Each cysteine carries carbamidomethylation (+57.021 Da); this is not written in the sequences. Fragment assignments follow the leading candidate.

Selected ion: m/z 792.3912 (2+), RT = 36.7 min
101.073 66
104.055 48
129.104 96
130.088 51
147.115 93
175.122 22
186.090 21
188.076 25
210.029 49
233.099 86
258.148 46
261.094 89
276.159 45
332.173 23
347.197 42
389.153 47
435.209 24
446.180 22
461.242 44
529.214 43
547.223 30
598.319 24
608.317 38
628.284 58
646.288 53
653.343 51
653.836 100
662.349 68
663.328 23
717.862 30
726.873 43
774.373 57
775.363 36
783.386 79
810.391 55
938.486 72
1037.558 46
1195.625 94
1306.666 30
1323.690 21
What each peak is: y(1) +K at 147.115; y(2) +E at 276.159; y(6) at 810.391; y(7) +K at 938.486; y(8) +V at 1037.558; y(10) +GT at 1195.625; y(10)^2+ at 598.319; y(11) +Q at 1323.690; y(11)^2+ at 662.349; y(12)^2+ +E at 726.873; b(2) +ME at 261.094; b(3) +Q at 389.153; b(4) +G at 446.180; b(5) +T at 547.223; b(6) +V at 646.288; y(1)-18 at 129.104; y(1)-17 at 130.088; y(2)-18 at 258.148; y(11)-17 at 1306.666; y(11)-18^2+ at 653.343; y(11)-17^2+ at 653.836; y(12)-18^2+ at 717.862; b(5)-18 at 529.214; b(6)-18 at 628.284; a(2) at 233.099; p-18^2+ at 783.386; internal QG at 186.090; immonium Q at 101.073; immonium M at 104.055
Candidate sequences:
1) MEQGTVKWFNSEK (99%)
Modified residues: none
Chemical formula: C70H106N18O22S
Monoisotopic mass: 1582.7450 Da
Precursor mass error: +14.4 ppm
Share of listed intensity explained: 81%
Bond coverage: 9 of 12
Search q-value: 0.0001
Taxon: Carnobacterium maltaromaticum
Measured neutral mass: 1582.768 Da

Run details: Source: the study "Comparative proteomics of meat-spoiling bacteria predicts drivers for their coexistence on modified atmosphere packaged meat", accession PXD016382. Sample conditions: material: bacterial cells; medium: meat simulation medium; time: exponential growth phase. The protein sample was treated with trypsin for digestion. Fragmentation was carried out by HCD, with Q Exactive HF-X as the instrument.